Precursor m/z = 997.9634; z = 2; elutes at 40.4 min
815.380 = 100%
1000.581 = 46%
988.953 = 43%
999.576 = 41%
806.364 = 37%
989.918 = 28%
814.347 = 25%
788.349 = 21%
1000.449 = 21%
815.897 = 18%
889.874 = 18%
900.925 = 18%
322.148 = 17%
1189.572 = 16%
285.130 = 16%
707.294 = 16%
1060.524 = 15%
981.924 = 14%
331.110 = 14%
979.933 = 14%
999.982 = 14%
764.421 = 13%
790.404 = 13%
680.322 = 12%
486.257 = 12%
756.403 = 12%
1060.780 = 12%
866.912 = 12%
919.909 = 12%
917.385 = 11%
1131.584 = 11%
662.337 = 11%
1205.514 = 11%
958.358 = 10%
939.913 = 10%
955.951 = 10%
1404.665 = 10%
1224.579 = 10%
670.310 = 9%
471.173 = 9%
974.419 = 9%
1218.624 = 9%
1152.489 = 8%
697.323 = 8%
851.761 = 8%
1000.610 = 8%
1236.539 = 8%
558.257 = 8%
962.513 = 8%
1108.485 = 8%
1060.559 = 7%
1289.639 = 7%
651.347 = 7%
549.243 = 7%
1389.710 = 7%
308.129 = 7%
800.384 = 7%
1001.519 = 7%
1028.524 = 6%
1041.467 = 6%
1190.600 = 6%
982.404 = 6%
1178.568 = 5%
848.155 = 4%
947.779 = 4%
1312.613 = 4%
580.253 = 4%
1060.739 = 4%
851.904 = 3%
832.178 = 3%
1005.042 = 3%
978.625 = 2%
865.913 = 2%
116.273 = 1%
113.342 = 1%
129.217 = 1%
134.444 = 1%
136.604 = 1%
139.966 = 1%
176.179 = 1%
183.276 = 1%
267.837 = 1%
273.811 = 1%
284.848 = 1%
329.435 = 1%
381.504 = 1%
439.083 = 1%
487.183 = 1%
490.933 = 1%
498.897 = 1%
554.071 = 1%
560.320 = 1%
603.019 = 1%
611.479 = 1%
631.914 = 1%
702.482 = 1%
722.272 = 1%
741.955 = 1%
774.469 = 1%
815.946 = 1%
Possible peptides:
1. TYTPEDVEGNVQLETGDK	tentative, 45%
Observed mass: 1993.912 Da
Assignments: {"y5": 549.243, "y6": 662.337, "b6": 707.294, "b7-H2O": 788.349, "y7": 790.404, "b7": 806.364, "y15++": 815.380, "y16++": 865.913, "b8-H2O": 917.385, "b9-H2O": 974.419, "precursor-H2O++": 988.953, "y10": 1060.524, "y11": 1189.572, "b11": 1205.514}

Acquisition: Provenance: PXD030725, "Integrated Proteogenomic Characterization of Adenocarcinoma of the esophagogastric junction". In terms of species, the sample is from Homo sapiens. Sample conditions: material: esophagogastric junction tissue. Peptides were produced with trypsin as the protease. Mass spectrometer used: autoflex.